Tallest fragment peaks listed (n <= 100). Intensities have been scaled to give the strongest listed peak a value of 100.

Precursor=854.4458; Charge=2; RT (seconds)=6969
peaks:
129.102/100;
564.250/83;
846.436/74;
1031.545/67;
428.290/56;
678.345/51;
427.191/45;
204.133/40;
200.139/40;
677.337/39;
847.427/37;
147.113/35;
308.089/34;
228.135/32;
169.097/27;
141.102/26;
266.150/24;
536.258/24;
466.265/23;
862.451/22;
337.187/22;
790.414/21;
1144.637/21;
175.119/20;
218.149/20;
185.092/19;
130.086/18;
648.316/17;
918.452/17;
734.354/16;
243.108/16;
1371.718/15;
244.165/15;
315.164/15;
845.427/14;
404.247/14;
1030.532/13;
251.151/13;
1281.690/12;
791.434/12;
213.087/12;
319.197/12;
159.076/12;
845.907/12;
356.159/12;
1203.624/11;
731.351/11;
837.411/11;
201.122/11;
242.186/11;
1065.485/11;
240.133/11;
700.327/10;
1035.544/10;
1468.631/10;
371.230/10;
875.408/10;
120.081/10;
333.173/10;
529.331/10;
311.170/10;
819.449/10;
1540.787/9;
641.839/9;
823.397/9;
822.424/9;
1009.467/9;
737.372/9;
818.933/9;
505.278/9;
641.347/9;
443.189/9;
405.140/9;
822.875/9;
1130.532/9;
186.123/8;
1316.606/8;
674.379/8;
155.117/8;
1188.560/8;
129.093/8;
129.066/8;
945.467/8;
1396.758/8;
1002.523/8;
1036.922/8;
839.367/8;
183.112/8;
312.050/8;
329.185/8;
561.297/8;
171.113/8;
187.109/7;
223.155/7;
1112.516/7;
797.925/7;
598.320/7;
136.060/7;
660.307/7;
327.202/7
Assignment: [Acetyl]-AAGNAHIGKPAPDFTAK, 99%
Elemental formula: C76H118N22O23
Calculated mass: 1706.8740 Da
Error: +1.8 ppm
Explained intensity: 48%
Backbone bonds with an ion: 13 of 16
Protein: Peroxiredoxin-1 isoform X1 (prdx1, A0AC58GT66)
Taxon: Danio rerio
Assignments:
imm. F: 120.081
y1-H2O: 129.102
y1-NH3: 130.086
y1: 147.113
b2: 185.092
y2-H2O: 200.139
y2-NH3: 201.122
y2: 218.149
internal AGN: 243.108
internal PAP: 266.150
y3: 319.197
b4: 356.159
b5: 427.191
y4: 466.265
a6: 536.258
b6: 564.250
y12++: 641.347
b7-NH3: 660.307
b7: 677.337
y6: 678.345
b8: 734.354
y16++: 797.925
prec-H2O++: 845.427
y8: 846.436
b9: 862.451
b11: 1030.532
y10: 1031.545
y11: 1144.637
y12: 1281.690

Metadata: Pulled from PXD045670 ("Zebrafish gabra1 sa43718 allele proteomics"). The sample derives from Danio rerio. Experimental condition: material: whole brain homogenate. For digestion, trypsin was used. What were the spectra measured on? Q Exactive.